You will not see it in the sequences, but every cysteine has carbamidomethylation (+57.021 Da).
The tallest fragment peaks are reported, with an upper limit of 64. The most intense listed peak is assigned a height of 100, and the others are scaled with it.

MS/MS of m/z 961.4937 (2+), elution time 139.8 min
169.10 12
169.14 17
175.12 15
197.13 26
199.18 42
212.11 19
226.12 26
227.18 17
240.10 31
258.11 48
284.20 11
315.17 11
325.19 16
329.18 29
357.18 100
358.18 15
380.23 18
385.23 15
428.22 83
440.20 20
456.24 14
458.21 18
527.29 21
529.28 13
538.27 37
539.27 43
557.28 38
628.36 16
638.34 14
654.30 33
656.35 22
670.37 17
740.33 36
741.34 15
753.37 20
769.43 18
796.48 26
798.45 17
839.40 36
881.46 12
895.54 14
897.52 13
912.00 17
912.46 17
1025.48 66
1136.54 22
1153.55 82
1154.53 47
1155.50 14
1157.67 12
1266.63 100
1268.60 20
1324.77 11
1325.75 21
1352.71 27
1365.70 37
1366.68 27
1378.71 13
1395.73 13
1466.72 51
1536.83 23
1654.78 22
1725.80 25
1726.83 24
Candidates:
  VPAGMTVIQWVSDFSER	99%
PTMs: none; Formula: C86H132N22O26S; Intensity explained: 47%; Cleavages seen: 12 of 16; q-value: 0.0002; Observed mass: 1920.973 Da; Cleavage: one end was not made by the enzyme; Order taken from the database: V1-P2, S12-D13, F14-E16
Explained peaks: y1 (175.12), y4 (538.27), y6 (740.33), y7 (839.40), y8 (1025.48), y9 (1153.55), y10 (1266.63), y11 (1365.70), y12 (1466.72), y14 (1654.78), y15 (1725.80), b2 (197.13), b4 (325.19), b5 (456.24), b6 (557.28), b7 (656.35), b8 (769.43), b6-H2O (539.27), b7-H2O (638.34), b13-H2O (1366.68), a2 (169.14), a6 (529.28), a7 (628.36), int PA (169.10), int PAG (226.12), int PAGMT (458.21)

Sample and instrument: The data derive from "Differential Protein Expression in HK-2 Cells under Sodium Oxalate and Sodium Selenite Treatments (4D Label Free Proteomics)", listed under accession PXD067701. Source species: Homo sapiens. Conditions of this sample: strain: HK-2; material: cells; treatment: sodium oxalate. Proteins were proteolysed with trypsin. Mass spectrometer Q Exactive, fragmentation HCD.